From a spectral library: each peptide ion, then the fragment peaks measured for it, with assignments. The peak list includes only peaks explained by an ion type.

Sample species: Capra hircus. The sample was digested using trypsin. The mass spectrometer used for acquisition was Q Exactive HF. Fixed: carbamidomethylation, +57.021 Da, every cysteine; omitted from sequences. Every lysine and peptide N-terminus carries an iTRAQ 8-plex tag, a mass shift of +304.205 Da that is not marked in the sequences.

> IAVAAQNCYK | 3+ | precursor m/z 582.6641
[101.071, 19] [Q immonium];
[133.043, 16] [C(cam) immonium];
[136.076, 23] [Y immonium];
[143.082, 8] [int. AA];
[171.113, 5] [int. AV];
[200.103, 10] [int. AQ];
[242.151, 2] [int. AVA];
[243.108, 5] [int. QN];
[275.081, 4] [int. NC];
[305.209, 23] [whole tag];
[314.147, 2] [int. AQN];
[390.298, 9] [a1];
[418.294, 61] [b1];
[451.315, 60] [y1];
[489.331, 100] [b2];
[560.403, 9] [a3];
[588.399, 72] [b3];
[614.379, 25] [y2];
[631.440, 3] [a4];
[659.436, 54] [b4];
[702.481, 1] [a5];
[730.473, 16] [b5];
[774.408, 8] [y3];
[858.532, 6] [b6];
[888.453, 6] [y4];
[999.485, 2] [y5-NH3]
Match confidence: 0.99

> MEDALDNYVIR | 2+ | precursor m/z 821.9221
[102.055, 10] [E immonium];
[136.076, 28] [Y immonium];
[175.119, 77] [y1];
[271.176, 15] [y2-NH3];
[278.113, 13] [int. NY];
[288.203, 9] [y2];
[305.211, 14] [whole tag];
[387.276, 13] [y3];
[436.248, 35] [b1];
[550.335, 13] [y4];
[565.294, 15] [b2];
[664.378, 100] [y5];
[680.323, 33] [b3];
[751.360, 30] [b4];
[779.402, 19] [y6];
[963.519, 70] [y8];
[979.467, 25] [b6];
[1078.562, 26] [y9];
[1093.514, 24] [b7];
[1207.594, 23] [y10]
Match confidence: 0.99

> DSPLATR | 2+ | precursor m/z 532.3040
[112.087, 8] [R-NH3 immonium];
[158.093, 14] [y1-NH3];
[173.092, 6] [int. AT];
[175.119, 51] [y1];
[183.150, 6] [int. PL-CO];
[211.145, 7] [int. PL];
[259.142, 10] [y2-NH3];
[276.166, 5] [y2];
[282.183, 9] [int. PLA];
[298.176, 5] [int. SPL];
[305.210, 6] [whole tag];
[330.178, 10] [y3-NH3];
[347.203, 6] [y3];
[369.212, 4] [int. SPLA];
[420.235, 42] [b1];
[460.289, 6] [y4];
[479.275, 6] [a2];
[489.259, 12] [b2-H2O];
[507.269, 37] [b2];
[523.293, 4] [precursor-H2O(2+)];
[540.318, 9] [y5-NH3];
[557.339, 24] [y5];
[586.311, 4] [b3-H2O];
[604.320, 7] [b3];
[626.364, 5] [y6-H2O];
[627.348, 7] [y6-NH3];
[644.373, 100] [y6];
[689.410, 8] [a4];
[717.397, 14] [b4];
[788.442, 6] [b5]
Match confidence: 0.99

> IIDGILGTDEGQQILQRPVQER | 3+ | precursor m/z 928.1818
[101.071, 12] [Q immonium];
[102.055, 5] [E immonium];
[112.087, 10] [R-NH3 immonium];
[158.092, 8] [y1-NH3];
[175.119, 55] [y1];
[186.088, 7] [int. GQ];
[199.181, 6] [int. IL-CO];
[227.176, 4] [int. IL];
[245.077, 7] [int. DE];
[286.140, 19] [int. IDG];
[304.162, 5] [y2];
[314.147, 5] [int. GQQ];
[387.188, 4] [int. LGTD];
[390.298, 13] [a1];
[399.225, 9] [int. IDGI];
[415.194, 5] [y3-NH3];
[418.293, 68] [b1];
[432.220, 8] [y3];
[531.375, 15] [b2];
[569.832, 4] [y9(2+)];
[611.320, 9] [y5-NH3];
[628.340, 44] [y5];
[646.403, 22] [b3];
[703.430, 20] [b4];
[726.407, 30] [y12(2+)];
[767.415, 10] [y6-NH3];
[782.411, 7] [y13-NH3(2+)];
[788.513, 10] [a5];
[790.928, 89] [y13(2+)];
[816.511, 17] [b5];
[839.929, 4] [y14-NH3(2+)];
[848.445, 6] [y14(2+)];
[895.470, 19] [y7-NH3];
[984.017, 24] [y17(2+)];
[1008.561, 26] [y8-NH3];
[1040.566, 5] [y18(2+)];
[1060.059, 7] [y19-H2O(2+)];
[1069.071, 100] [y19(2+)];
[1121.639, 12] [y9-NH3];
[1126.590, 20] [y20(2+)];
[1174.115, 4] [y21-H2O(2+)];
[1183.135, 27] [y21(2+)];
[1249.702, 8] [y10-NH3];
[1434.784, 6] [y12-NH3];
[1563.825, 4] [y13-NH3];
[1678.864, 5] [y14-NH3];
[1836.929, 7] [y16-NH3];
[1950.027, 4] [y17-NH3]
Match confidence: 0.99

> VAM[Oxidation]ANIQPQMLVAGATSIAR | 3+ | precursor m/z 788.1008
[101.071, 26] [Q immonium];
[175.120, 35] [y1];
[198.125, 17] [int. QP-CO];
[226.119, 100] [int. QP];
[357.162, 38] [int. PQM];
[404.279, 78] [b1];
[475.315, 68] [b2];
[622.350, 36] [b3];
[675.387, 93] [y7];
[693.390, 15] [b4];
[746.425, 73] [y8];
[807.436, 63] [b5];
[845.484, 45] [y9];
[920.500, 23] [b6];
[958.573, 34] [y10];
[1048.576, 49] [b7];
[1089.602, 14] [y11];
[1314.715, 38] [y13]
Match confidence: 0.99

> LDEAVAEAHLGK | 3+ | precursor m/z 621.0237
[102.055, 15] [E immonium];
[110.071, 100] [H immonium];
[171.113, 2] [int. AV];
[181.109, 5] [int. AH-CO];
[201.088, 7] [int. EA];
[209.105, 8] [int. AH];
[223.156, 7] [int. HL-CO];
[251.150, 6] [int. HL];
[300.155, 2] [int. EAV];
[316.115, 3] [int. DEA];
[322.189, 2] [int. AHL];
[379.744, 6] [y4(2+)];
[390.301, 4] [a1];
[415.266, 2] [y5(2+)];
[418.293, 16] [b1];
[451.314, 17] [y1];
[508.337, 32] [y2];
[533.319, 20] [b2];
[634.369, 3] [a3];
[662.362, 19] [b3];
[705.409, 3] [a4];
[733.401, 34] [b4];
[758.486, 5] [y4];
[829.527, 2] [y5];
[832.470, 20] [b5];
[903.511, 13] [b6];
[1004.559, 2] [a7];
[1032.548, 14] [b7];
[1103.579, 9] [b8]
Match confidence: 0.99